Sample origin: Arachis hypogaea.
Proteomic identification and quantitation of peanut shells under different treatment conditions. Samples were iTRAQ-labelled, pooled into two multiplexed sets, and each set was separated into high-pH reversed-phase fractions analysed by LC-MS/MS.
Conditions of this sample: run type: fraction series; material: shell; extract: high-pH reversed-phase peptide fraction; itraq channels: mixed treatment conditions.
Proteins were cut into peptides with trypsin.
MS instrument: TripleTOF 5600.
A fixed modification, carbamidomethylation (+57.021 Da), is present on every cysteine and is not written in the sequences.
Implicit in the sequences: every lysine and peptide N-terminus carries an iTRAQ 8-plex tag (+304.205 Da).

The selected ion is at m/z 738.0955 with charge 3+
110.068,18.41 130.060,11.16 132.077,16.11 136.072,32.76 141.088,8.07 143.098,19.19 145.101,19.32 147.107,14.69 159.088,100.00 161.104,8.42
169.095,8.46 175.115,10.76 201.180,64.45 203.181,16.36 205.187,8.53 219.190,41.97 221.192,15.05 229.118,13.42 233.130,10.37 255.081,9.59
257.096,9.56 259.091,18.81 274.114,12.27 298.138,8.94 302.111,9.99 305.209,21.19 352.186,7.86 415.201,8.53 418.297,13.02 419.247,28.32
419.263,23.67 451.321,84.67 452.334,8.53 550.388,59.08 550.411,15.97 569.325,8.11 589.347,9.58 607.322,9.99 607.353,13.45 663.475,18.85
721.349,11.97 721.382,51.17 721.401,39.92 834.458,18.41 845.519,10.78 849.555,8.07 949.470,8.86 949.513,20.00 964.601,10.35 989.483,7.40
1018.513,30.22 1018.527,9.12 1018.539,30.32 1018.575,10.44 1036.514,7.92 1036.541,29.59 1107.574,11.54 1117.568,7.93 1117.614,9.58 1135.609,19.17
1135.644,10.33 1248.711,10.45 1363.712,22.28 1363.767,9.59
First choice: NSTNIDSVIDWLVK, 99%
Modifications: only the fixed ones | Precursor mass error: +12.9 ppm | Bond coverage: 11 of 13 | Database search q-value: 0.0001 | Measured neutral mass: 2211.265 Da | Order taken from the database: S2-N4
Assignments: internal IDW 415.201, b1 419.263, y1 451.321, y2 550.388, y3 663.475, b4 721.382, b5 834.458, y4 849.555, b6 949.513, y5 964.601, b7-H2O 1018.513, b7 1036.514, b8-H2O 1117.568, b8 1135.609, b10 1363.712